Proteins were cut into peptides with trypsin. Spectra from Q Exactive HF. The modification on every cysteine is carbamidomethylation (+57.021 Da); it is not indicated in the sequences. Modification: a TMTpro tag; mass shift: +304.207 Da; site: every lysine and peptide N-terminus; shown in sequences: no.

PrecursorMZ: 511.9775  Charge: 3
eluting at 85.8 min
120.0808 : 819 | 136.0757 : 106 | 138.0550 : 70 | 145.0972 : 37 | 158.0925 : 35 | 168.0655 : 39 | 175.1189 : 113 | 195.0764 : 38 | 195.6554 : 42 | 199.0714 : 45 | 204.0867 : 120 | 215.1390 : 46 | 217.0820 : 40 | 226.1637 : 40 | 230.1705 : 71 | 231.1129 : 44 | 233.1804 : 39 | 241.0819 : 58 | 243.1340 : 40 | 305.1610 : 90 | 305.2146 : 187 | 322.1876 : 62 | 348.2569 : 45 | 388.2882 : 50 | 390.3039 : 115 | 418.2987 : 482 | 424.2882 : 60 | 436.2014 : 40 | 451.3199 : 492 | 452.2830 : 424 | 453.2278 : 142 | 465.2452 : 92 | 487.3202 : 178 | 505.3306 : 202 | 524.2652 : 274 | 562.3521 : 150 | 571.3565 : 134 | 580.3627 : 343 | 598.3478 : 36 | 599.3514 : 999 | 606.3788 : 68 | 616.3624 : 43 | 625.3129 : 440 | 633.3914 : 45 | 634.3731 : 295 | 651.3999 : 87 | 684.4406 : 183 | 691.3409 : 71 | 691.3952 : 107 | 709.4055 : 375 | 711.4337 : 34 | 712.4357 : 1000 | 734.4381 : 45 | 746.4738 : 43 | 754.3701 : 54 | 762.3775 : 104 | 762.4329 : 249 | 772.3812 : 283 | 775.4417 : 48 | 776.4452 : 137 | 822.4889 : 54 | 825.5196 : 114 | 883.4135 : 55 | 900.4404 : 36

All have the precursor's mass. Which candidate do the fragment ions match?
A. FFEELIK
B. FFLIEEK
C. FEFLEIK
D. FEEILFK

Chosen: B (FFLIEEK). Per candidate, the matched b and y ions number 4 for A, 9 for B, 3 for C and 3 for D.

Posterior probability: 0.99
Ion assignments:
120.08 imm F
215.14 IE-CO internal
226.16 y1(2+)
243.13 IE internal
305.21 cleaved tag
424.29 a1
451.32 y1
452.28 b1
562.35 y2-H2O
571.36 a2
580.36 y2
599.35 b2
684.44 a3
691.40 y3-H2O
709.41 y3
712.44 b3
822.49 y4
825.52 b4